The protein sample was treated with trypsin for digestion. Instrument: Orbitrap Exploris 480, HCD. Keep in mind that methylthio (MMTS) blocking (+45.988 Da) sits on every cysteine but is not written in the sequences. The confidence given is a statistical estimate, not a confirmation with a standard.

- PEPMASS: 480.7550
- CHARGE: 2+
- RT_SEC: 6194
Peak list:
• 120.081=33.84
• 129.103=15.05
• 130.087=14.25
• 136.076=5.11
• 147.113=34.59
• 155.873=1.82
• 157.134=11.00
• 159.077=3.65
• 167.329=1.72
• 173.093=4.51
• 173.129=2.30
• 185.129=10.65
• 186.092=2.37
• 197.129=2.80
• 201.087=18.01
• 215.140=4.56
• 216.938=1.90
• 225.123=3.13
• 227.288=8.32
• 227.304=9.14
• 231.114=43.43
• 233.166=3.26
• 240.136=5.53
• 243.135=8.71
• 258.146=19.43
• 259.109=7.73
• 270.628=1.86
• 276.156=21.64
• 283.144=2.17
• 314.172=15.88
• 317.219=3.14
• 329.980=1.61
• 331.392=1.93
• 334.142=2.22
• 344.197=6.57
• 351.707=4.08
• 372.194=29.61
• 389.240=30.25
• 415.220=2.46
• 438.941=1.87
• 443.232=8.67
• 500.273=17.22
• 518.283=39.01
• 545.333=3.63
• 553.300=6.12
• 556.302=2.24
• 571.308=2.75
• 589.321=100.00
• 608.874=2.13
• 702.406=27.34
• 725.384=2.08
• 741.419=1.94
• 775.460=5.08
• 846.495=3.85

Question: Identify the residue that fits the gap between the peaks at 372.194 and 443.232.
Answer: Between the peaks lies a gap of 71.038, matching alanine (A), for which the residue mass is 71.037.

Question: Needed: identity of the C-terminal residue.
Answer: Lysine, K.

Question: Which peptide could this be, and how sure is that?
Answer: [Gln->pyro-Glu]-QFLAELEK
P(correct): 0.99

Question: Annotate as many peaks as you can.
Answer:
mz,ion
147.11,y1
276.16,y2
389.24,y3
518.28,y4
589.32,y5
702.41,y6
351.71,y6(2+)
259.11,b2
372.19,b3
443.23,b4
129.10,y1-18
130.09,y1-17
258.15,y2-18
500.27,y4-18
571.31,y5-18
231.11,a2
344.20,a3
157.13,internal LA-28
173.09,internal AE-28
185.13,internal LA
201.09,internal AE
215.14,internal EL-28
225.12,internal EL-18
243.14,internal EL
314.17,internal LAE
120.08,imm(F)

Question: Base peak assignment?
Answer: m/z 589.321 represents y5, namely the last 5 residues (AELEK), charge 1+.

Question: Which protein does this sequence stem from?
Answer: Translocase of chloroplast 159, chloroplastic (TOC159, O81283), residues 649 to 656; number of other genes with the same peptide: 4.